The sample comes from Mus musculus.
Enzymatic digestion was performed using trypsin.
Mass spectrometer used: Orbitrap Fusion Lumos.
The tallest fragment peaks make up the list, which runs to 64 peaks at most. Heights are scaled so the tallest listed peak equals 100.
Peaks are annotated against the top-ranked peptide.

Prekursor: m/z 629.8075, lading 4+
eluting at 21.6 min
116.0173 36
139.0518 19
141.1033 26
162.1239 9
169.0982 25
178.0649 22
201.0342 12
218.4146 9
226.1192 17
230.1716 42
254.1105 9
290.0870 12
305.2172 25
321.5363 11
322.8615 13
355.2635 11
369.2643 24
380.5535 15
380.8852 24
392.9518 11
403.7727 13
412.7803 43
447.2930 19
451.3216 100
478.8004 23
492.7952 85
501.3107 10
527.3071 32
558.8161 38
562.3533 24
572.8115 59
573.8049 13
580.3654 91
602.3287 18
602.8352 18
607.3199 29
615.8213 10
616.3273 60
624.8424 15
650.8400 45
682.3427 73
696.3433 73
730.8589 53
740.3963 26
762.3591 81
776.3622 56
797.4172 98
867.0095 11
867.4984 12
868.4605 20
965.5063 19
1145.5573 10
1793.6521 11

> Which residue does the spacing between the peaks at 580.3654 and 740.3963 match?
Taking the difference yields 160.0309, in agreement with cysteine (C) with carbamidomethylation, residue mass 160.0306.

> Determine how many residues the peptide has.
13 amino acid residues.

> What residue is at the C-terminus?
That is lysine (K).

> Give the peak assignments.
141.1033	internal PA-CO
169.0982	internal PA
226.1192	internal PAG
305.2172	tag ion
369.2643	b1^2+
403.7727	b2-H2O^2+
412.7803	b2^2+
451.3216	y1
492.7952	b3^2+
562.3533	y2-H2O
572.8115	b4^2+
580.3654	y2
607.3199	b5-H2O^2+
616.3273	b5^2+
696.3433	b6^2+
740.3963	y3
776.3622	b7^2+
797.4172	y4
868.4605	y5
965.5063	y6

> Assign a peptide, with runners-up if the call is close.
(+304.21)-K(+304.21)SC(+57.02)C(+57.02)SC(+57.02)C(+57.02)PAGC(+57.02)EK(+304.21) 0.99

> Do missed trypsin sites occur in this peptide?
n = 1; after K1.

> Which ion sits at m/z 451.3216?
The ion at m/z 451.3216 is y1, corresponding to the last residue (K), charge 1+.